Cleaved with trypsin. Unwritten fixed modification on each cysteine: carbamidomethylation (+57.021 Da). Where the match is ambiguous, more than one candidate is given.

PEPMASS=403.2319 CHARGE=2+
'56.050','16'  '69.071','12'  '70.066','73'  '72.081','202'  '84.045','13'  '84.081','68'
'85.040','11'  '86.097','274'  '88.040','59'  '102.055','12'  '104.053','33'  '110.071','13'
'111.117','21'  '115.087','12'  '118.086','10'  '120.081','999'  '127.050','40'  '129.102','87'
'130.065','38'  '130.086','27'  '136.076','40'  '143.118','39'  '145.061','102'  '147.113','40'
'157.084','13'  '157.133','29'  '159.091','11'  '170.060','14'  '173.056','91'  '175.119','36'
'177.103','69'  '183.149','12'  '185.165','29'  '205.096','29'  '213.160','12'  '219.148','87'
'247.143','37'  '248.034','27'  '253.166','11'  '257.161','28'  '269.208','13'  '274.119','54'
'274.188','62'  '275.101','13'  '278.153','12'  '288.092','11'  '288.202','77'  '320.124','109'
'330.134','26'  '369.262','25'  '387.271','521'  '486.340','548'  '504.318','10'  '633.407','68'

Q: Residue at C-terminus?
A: Residue: valine (V).

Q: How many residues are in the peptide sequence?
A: Length: 7 residues.

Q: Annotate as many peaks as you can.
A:
| m/z | ion |
|---|---|
| 118.086 | y1 |
| 274.188 | y2 |
| 387.271 | y3 |
| 486.340 | y4 |
| 633.407 | y5 |
| 173.056 | b2 |
| 320.124 | b3 |
| 257.161 | y2-NH3 |
| 369.262 | y3-H2O |
| 88.040 | a1 |
| 145.061 | a2 |
| 177.103 | internal GF-CO |
| 185.165 | internal VI-CO |
| 205.096 | internal GF |
| 213.160 | internal VI |
| 219.148 | internal FV-CO |
| 247.143 | internal FV |
| 72.081 | immonium V |
| 86.097 | immonium L/I |
| 120.081 | immonium F |

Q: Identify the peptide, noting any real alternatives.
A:
  DGFVIRV, 99%

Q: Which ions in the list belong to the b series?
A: b2 and b3.

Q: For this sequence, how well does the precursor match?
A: The calculated value is m/z 403.2320, and the resulting error is -0.2 ppm.